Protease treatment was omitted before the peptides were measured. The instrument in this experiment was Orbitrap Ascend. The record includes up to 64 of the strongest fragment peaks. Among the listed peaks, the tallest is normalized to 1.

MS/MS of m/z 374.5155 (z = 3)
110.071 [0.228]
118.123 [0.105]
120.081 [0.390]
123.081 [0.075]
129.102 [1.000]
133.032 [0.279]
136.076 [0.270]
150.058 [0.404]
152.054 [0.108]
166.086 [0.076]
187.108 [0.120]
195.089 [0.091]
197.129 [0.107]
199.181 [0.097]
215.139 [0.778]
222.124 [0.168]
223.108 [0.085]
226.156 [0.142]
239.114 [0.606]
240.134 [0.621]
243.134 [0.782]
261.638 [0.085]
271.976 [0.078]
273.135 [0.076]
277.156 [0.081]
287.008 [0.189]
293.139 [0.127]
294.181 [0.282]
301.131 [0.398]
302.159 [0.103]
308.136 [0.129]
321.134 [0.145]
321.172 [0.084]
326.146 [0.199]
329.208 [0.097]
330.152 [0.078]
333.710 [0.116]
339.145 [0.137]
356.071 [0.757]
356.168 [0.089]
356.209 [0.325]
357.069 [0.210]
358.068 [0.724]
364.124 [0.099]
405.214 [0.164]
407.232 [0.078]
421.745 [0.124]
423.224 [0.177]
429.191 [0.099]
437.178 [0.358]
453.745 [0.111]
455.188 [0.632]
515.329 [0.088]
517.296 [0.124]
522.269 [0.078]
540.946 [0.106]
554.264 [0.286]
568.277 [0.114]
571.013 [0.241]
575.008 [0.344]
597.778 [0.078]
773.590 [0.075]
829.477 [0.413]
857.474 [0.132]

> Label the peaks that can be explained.
166.09 y1 +F, 294.18 y2 +K, 423.22 y3 +E, 554.26 y4 +M, 239.11 b2 +TH, 326.15 b3 +S, 455.19 b4 +E, 568.28 b5 +L, 277.16 y2-NH3, 405.21 y3-H2O, 308.14 b3-H2O, 437.18 b4-H2O, 110.07 immonium H, 120.08 immonium F

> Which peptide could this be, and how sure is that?
THSELMEKF (confident)

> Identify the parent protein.
BCL-6 corepressor (BCOR, Q6W2J9), residues 1570 to 1578.

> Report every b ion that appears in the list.
b2, b3, b4 and b5.

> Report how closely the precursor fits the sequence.
theoretical_mz=374.5147; error=+2.1 ppm.